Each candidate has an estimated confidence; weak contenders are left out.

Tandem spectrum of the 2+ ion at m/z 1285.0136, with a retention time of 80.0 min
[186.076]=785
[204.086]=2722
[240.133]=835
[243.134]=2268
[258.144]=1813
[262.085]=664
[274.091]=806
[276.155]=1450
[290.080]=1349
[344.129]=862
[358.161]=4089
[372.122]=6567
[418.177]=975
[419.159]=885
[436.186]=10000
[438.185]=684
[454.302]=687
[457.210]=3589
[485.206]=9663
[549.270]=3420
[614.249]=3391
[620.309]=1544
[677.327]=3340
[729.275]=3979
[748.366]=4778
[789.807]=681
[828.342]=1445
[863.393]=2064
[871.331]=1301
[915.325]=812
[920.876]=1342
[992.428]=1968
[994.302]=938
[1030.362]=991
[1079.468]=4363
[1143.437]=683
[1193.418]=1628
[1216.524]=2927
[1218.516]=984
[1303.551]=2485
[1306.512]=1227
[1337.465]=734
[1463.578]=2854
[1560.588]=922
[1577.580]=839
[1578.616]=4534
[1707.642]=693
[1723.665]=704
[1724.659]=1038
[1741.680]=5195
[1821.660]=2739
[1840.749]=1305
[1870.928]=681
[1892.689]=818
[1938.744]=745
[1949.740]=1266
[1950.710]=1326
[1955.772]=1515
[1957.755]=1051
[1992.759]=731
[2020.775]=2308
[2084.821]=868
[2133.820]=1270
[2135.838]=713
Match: C[Pyro-carbamidomethyl]DLLEDVYDC[Carbamidomethyl]SHSEDAGAIC[Carbamidomethyl]EK [0.70]; else anything else [0.30]
Neutral mass: 2568.013 Da
Peak identities: int(LE) 243.134; y2-H2O 258.144; int(C[Carbamidomethyl]E-CO) 262.085; y2 276.155; int(C[Carbamidomethyl]E) 290.080; a3 344.129; int(LED) 358.161; b3 372.122; y3-H2O 418.177; y3-NH3 419.159; y3 436.186; a4 457.210; b4 485.206; y4 549.270; b5 614.249; y5 620.309; y6 677.327; b6 729.275; y7 748.366; y14++ 789.807; b7 828.342; y8 863.393; y16++ 920.876; y9 992.428; y10 1079.468; y11 1216.524; y12 1303.551; y13 1463.578; y14-H2O 1560.588; b13 1577.580; y14 1578.616; y15-H2O 1723.665; y15-NH3 1724.659; y15 1741.680; b15 1821.660; y16 1840.749; b16 1892.689; y17-NH3 1938.744; y17 1955.772; y18 2084.821; b19 2133.820

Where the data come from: Taxon: Ovis aries. Conditions of this sample: strain: hair sheep. The protein sample was treated with trypsin for digestion. Instrument: Q Exactive Plus.